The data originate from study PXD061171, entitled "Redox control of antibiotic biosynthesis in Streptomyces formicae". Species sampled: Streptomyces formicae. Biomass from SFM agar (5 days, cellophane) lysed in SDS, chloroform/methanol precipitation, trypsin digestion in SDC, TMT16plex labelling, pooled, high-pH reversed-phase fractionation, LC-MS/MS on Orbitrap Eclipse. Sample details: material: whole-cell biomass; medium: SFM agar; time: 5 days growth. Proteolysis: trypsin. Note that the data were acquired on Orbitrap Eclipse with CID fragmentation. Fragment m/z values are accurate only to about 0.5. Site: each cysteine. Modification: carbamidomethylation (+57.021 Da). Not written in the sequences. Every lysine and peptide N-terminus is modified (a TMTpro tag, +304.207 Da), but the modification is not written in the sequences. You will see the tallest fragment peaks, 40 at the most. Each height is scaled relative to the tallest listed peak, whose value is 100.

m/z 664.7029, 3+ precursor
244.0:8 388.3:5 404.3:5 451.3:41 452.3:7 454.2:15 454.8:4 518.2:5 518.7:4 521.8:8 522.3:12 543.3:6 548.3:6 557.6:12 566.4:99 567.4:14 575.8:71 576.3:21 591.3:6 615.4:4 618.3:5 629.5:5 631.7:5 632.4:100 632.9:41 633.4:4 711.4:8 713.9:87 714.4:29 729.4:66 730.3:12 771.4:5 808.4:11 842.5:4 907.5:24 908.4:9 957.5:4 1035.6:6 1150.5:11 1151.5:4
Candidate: VQEFVQDLYDK [confident]
Modified residues: only the fixed ones; Chemical formula: C79[13C]14H144N16[15N]4O27; Explained intensity: 78%; Backbone bonds with an ion: 8 of 10; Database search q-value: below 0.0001; Precursor neutral mass: 1991.087 Da; Residues whose order the peaks leave open: Q2-F4
Ions assigned:
| m/z | ion |
|---|---|
| 404.3 | b1 |
| 451.3 | y1 |
| 452.3 | y1 13C |
| 454.2 | b5(2+) |
| 518.2 | b6(2+) |
| 543.3 | y6(2+) |
| 548.3 | y2-H2O |
| 566.4 | y2 |
| 567.4 | y2 13C |
| 575.8 | b7(2+) |
| 632.4 | b8(2+) |
| 711.4 | y3-H2O |
| 713.9 | b9(2+) |
| 729.4 | y3 |
| 730.3 | y3 13C |
| 771.4 | b10(2+) |
| 808.4 | b4 |
| 842.5 | y4 |
| 907.5 | b5 |
| 908.4 | b5 13C |
| 957.5 | y5 |
| 1035.6 | b6 |
| 1150.5 | b7 |
| 1151.5 | b7 13C |